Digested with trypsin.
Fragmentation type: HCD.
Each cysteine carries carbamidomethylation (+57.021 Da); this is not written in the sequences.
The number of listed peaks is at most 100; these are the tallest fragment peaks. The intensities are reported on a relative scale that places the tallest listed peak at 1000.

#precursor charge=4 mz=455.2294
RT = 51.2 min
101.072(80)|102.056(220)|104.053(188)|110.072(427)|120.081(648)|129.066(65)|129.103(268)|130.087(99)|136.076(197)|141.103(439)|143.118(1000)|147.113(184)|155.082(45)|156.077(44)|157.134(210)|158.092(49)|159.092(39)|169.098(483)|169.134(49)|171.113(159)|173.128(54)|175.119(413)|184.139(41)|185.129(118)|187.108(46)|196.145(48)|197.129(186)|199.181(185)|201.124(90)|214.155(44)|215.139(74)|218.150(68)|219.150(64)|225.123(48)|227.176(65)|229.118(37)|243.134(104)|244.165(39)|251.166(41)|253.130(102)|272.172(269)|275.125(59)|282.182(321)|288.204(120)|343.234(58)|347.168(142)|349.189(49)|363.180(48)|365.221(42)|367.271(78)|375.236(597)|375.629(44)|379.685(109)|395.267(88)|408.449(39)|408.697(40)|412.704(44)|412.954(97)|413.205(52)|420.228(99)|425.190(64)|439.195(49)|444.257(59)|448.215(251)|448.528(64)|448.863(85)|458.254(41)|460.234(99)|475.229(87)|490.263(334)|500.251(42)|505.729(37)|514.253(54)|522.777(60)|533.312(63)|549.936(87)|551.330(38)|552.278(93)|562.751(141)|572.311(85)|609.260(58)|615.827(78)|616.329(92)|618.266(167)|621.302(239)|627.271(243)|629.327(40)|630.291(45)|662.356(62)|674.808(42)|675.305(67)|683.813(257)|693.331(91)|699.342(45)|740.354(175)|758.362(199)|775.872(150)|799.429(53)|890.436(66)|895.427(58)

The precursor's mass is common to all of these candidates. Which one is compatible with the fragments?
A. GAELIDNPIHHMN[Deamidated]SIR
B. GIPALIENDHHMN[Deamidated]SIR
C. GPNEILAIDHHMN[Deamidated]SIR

Option B, GIPALIENDHHMN[Deamidated]SIR.

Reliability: 0.99
What each peak is:
102.056 E immonium
104.053 M immonium
110.072 H immonium
141.103 internal-PA-CO
143.118 a2
157.134 internal-AL-CO
158.092 y1-NH3
169.098 internal-PA
171.113 b2
173.128 internal-SI-CO
175.119 y1
185.129 internal-AL
199.181 internal-LI-CO
201.124 internal-SI
215.139 internal-IE-CO
225.123 internal-IE-H2O
227.176 internal-LI
243.134 internal-IE
275.125 internal-HH
282.182 internal-IPA
288.204 y2
375.236 y3
379.685 y6^2
395.267 internal-IPAL
412.704 y14^4
448.215 y7^2
490.263 y4
505.729 y8^2
549.936 y14^3
562.751 y9^2
618.266 y10-H2O^2
621.302 y5
627.271 y10^2
674.808 y11-H2O^2
675.305 y11-NH3^2
683.813 y11^2
740.354 y12^2
758.362 y6
775.872 y13^2
895.427 y7